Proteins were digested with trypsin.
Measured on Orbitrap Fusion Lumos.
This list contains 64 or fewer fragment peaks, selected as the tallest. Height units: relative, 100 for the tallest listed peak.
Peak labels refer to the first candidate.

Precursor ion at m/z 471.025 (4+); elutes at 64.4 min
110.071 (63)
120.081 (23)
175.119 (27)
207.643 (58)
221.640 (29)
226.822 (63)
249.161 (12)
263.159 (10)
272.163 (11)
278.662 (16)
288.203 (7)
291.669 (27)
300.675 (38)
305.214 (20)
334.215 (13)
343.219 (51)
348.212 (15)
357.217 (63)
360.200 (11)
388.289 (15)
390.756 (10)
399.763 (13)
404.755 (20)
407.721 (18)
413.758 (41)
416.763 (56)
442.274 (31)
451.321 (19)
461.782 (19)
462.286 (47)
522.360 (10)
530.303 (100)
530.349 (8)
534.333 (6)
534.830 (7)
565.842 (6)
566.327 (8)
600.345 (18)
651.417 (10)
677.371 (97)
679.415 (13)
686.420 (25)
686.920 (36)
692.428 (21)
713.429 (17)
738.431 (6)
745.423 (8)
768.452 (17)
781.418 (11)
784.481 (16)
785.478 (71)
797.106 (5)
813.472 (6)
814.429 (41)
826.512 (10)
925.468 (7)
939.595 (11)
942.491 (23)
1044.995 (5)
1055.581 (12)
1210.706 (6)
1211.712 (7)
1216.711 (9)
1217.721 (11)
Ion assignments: 530.303 = y(5), 677.371 = y(6), 110.071 = imm H, 357.217 = b(4)++, 413.758 = b(5)++, 814.429 = y(7), 300.675 = b(3)++, 442.274 = b(1), 221.640 = b(1)++, 291.669 = b(3)-H2O++, 175.119 = y(1), 120.081 = imm F, 942.491 = y(8), 404.755 = b(5)-H2O++, 305.214 = intact tag, 407.721 = y(7)++, 600.345 = b(3), 713.429 = b(4), 348.212 = b(4)-H2O++, 1055.581 = y(9), 272.163 = b(2)++, 939.595 = b(6), 360.200 = y(3), 263.159 = b(2)-H2O++, 826.512 = b(5), 534.830 = b(7)++ isotope, 925.468 = y(8)-NH3, 534.333 = b(7)++
Rank 1: (+304.21)-HTGLLLQHFGINAR, probability 0.99
Chemical formula: C79[13C]7H138N24[15N]2O21; Calculated mass: 1880.0705 Da; Intensity explained: 53%; Bonds covered: 11 of 13; Precursor neutral mass: 1880.071 Da